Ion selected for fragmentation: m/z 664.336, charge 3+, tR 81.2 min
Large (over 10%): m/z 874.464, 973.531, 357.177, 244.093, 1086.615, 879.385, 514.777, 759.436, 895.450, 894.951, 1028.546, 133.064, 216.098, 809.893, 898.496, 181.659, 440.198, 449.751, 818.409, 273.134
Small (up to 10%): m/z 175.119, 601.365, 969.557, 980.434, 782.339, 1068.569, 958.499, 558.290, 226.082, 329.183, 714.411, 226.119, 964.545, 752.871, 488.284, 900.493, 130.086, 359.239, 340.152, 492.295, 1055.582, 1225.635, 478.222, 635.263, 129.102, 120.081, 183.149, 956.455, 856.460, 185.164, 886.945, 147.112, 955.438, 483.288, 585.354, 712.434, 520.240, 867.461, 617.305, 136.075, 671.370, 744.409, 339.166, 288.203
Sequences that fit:
- VHLHISGPGITPFDTEDR (good)
Formula: C88H135N25O28
Bonds covered: 9 of 17
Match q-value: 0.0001
Source protein: Probable membrane protein (Rv0686, I6XVZ6)
Organism: Mycobacterium tuberculosis
Neutral mass: 1989.986 Da
Ion assignments:
y1	175.119
y4	520.240
y5	635.263
y6	782.339
y7	879.385
y7++	440.198
y8	980.434
y14++	752.871
b7	744.409
b9	898.496
b9++	449.751
F immonium	120.081

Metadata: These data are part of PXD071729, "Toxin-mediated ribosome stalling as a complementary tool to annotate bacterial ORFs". Derived from Mycobacterium tuberculosis H37Rv. Proteolysis was carried out with trypsin. Data were collected on Orbitrap Eclipse.